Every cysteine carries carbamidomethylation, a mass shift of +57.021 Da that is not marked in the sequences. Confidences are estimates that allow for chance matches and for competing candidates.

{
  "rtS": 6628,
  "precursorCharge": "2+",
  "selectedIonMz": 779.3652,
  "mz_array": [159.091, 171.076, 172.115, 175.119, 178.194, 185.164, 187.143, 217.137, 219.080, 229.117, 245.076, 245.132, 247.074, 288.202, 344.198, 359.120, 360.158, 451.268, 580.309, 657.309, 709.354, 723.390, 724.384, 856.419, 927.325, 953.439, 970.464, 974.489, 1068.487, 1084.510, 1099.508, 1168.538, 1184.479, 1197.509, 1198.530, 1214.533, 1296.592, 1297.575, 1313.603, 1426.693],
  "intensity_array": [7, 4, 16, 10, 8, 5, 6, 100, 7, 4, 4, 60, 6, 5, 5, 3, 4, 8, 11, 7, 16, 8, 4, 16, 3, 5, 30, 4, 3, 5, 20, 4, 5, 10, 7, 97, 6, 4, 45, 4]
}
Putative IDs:
- MLVN(deam)ENFEEYLR (99%)
Mods: deamidation on N4 | Chemical formula: C69H104N16O23S | Calculated monoisotopic mass: 1556.7181 Da | Mass error: -1.4 ppm | Explained intensity: 81% | Taxon: Homo sapiens | Measured neutral mass: 1556.716 Da
Marked peaks: {"217.14": "a2", "1214.53": "y9", "245.13": "b2", "1313.60": "y10", "970.46": "y7", "1099.51": "y8", "709.35": "y5", "856.42": "y6", "580.31": "y4", "1197.51": "y9-NH3", "175.12": "y1", "451.27": "y3", "657.31": "y10++", "1296.59": "y10-NH3", "288.20": "y2", "344.20": "b3", "953.44": "y7-NH3", "245.08": "int(N(deam)E)", "1426.69": "y11", "359.12": "int(N(deam)EN)"}

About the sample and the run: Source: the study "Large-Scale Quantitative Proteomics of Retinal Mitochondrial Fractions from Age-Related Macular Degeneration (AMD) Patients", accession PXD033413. Source species: Homo sapiens. Recorded for this sample: material: retinal pigment epithelium, organelle-enriched fraction; clinical group: no AMD (Minnesota Grading System stage 1). Proteolytic enzyme: trypsin. The peptides were measured on Orbitrap Fusion Lumos.